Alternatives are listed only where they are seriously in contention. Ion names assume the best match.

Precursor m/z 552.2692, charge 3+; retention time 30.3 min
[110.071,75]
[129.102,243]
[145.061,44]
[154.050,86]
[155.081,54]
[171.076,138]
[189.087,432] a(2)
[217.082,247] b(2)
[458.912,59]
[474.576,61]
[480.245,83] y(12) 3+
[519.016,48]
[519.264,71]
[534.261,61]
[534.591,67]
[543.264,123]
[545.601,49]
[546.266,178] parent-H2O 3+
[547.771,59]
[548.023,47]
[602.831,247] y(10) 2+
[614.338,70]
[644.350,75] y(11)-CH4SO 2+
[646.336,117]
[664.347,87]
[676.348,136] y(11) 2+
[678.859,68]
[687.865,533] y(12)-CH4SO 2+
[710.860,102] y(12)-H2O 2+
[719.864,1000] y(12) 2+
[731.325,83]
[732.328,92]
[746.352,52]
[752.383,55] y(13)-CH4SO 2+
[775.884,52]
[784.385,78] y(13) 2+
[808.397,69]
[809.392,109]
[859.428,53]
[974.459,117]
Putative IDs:
#1 SESM(+15.99)TEETLKRAKE: high
Mods: oxidation on M4 | Molecular formula: C66H115N19O28S | Mass error: -1.3 ppm | Matched intensity: 58% | Bond coverage: 4 of 13 | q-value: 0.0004 | Protein: Carbamoyl-phosphate synthase [ammonia], mitochondrial (CPS1, P31327) | Protein positions: 896-909 | Order not fixed by the main ion series: T5-E14

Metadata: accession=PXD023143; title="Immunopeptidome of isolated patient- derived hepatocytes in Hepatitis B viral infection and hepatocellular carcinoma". The sample material stems from Homo sapiens. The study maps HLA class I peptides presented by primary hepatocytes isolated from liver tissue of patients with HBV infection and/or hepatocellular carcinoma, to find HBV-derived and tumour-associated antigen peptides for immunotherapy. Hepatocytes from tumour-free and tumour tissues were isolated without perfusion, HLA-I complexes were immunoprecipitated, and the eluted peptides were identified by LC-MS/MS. Keep in mind that nobody digested this sample with a protease before measuring it. Spectra from Orbitrap Fusion Lumos, fragmentation method HCD.